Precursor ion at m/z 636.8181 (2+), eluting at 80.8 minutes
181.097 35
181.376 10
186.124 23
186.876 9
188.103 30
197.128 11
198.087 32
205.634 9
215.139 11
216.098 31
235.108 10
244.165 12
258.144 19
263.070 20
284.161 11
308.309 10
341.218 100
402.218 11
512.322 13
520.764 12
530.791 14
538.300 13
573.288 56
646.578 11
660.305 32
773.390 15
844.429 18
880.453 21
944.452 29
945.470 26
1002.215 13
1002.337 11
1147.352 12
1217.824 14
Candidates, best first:
* NTINGLN[Deamidated]GM[Oxidation]PPK - 95%
Modified residues: deamidation on N7 and oxidation on M9; Molecular formula: C53H89N15O19S; Precursor mass error: +2.9 ppm; Bonds covered: 6 of 11; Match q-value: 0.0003; Protein's organism: Chlorobaculum tepidum; Measured neutral mass: 1271.622 Da; Order not fixed by the main ion series: N1-T2, N4-G5, N7-M9, P11-K12
Fragment ions: 341.218: y3; 660.305: y6; 198.087: b2-H2O; 216.098: b2; 188.103: a2; 944.452: y9; 880.453: y9-CH4SO; 773.390: y7; 244.165: y2; 520.764: y10-NH3²⁺; 215.139: int TI; 197.128: int TI-H2O

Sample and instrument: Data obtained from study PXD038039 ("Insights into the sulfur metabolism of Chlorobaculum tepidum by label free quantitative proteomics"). Organism of origin: Chlorobaculum tepidum TLS. Experimental condition: material: whole cell lysate; time: 40 hours post incubation. Digestion: trypsin. The spectra were recorded with HCD fragmentation.